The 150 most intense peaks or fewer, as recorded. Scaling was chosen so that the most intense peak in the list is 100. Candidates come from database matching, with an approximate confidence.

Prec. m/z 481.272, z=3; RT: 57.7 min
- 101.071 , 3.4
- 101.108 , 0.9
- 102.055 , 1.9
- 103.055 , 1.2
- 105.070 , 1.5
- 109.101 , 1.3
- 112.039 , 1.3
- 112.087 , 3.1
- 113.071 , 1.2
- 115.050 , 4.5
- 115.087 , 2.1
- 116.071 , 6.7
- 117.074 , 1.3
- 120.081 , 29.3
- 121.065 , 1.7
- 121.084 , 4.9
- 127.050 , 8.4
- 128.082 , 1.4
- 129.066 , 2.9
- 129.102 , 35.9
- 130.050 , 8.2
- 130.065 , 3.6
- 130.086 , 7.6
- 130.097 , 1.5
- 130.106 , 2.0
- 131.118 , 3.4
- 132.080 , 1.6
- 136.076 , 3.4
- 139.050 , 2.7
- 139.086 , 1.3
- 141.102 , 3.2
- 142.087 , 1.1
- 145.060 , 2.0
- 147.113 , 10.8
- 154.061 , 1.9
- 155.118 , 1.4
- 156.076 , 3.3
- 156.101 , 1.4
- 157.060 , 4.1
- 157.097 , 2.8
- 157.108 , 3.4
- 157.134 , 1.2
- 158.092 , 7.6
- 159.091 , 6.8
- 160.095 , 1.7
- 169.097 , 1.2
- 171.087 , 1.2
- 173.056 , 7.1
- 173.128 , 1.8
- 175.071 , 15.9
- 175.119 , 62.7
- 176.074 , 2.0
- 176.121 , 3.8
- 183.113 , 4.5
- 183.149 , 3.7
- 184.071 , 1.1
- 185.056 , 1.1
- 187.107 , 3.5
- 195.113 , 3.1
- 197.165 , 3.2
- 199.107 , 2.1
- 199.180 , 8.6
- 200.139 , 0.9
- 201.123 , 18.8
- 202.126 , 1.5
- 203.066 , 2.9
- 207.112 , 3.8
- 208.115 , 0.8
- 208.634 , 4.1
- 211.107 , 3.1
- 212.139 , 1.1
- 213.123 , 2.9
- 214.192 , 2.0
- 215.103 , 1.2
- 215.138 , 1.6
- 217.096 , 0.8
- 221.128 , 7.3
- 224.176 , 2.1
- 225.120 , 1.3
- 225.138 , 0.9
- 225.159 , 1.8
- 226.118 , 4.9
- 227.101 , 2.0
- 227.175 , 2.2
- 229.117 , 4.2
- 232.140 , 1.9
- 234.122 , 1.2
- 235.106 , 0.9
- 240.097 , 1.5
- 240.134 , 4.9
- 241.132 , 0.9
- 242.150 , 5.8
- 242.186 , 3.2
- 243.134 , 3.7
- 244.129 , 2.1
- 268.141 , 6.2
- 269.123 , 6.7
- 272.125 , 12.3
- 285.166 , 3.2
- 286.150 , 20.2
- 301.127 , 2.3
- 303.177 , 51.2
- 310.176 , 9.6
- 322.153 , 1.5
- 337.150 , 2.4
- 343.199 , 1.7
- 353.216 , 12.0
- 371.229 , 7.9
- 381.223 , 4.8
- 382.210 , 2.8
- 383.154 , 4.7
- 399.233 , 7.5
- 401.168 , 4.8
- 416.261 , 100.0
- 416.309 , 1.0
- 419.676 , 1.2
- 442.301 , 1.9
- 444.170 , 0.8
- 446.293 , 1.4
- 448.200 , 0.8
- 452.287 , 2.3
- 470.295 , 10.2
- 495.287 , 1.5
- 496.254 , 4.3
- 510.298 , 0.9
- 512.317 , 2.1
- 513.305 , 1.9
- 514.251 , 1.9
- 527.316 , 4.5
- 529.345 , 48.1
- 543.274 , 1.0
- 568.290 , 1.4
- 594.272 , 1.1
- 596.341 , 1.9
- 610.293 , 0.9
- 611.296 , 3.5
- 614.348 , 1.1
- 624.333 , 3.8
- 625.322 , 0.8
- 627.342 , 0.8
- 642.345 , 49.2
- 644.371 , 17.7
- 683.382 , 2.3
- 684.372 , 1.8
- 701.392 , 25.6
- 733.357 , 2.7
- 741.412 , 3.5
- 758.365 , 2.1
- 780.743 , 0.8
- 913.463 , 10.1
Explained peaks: y1 +R (175.12), y2 +Q (303.18), y3 +I (416.26), y3++ (208.63), y4 +I (529.35), y5 +D (644.37), y6 +G (701.39), b2 +KL (242.19), b3 +E (371.23), b4 +V (470.30), b5 +G (527.32), b6 +D (642.35), b7 +V (741.41), b9 +GD (913.46), y1-H2O (157.11), y1-NH3 (158.09), y2-H2O (285.17), y2-NH3 (286.15), y3-NH3 (399.23), y4-NH3 (512.32), y5-NH3 (627.34), y6-H2O (683.38), y6-NH3 (684.37), b2-H2O (224.18), b2-NH3 (225.16), b3-H2O (353.22), b4-H2O (452.29), b6-H2O (624.33), b6-NH3 (625.32), a1 (101.11), a2 (214.19), a4 (442.30), a6 (614.35), int. VG-CO (129.10), int. GD-CO (145.06), int. VG (157.10), int. GD (173.06), int. DV-CO (187.11), int. II-CO (199.18), int. EV-CO (201.12), int. EV-H2O (211.11), int. DV (215.10), int. LE-CO (215.14), int. II (227.18), int. EV (229.12), int. IQ (242.15), int. LE (243.13), int. VGD (272.13), int. EVGD (401.17), Imm-Q (101.07), Imm-E (102.06), Imm-R-NH3 (112.09), y1 iso1 (176.12), int. EV-CO iso1 (202.13)
Peptide candidates:
* KLEVGDVGDIIQR	99%
Modifications: none
Formula: C62H108N18O21
Intensity explained: 67%
Bonds covered: 11 of 12
Protein: ATP-dependent 6-phosphofructokinase (pfkA, A0A0B6AL25)
Location: 51-63
Organism: Priestia megaterium

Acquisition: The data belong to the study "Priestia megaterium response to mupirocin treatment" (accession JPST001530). Sample origin: Priestia megaterium NBRC 15308 = ATCC 14581. Experimental condition: strain: NBRC 15308 (ATCC 14581). Proteins were digested with trypsin. Data acquired on Q Exactive.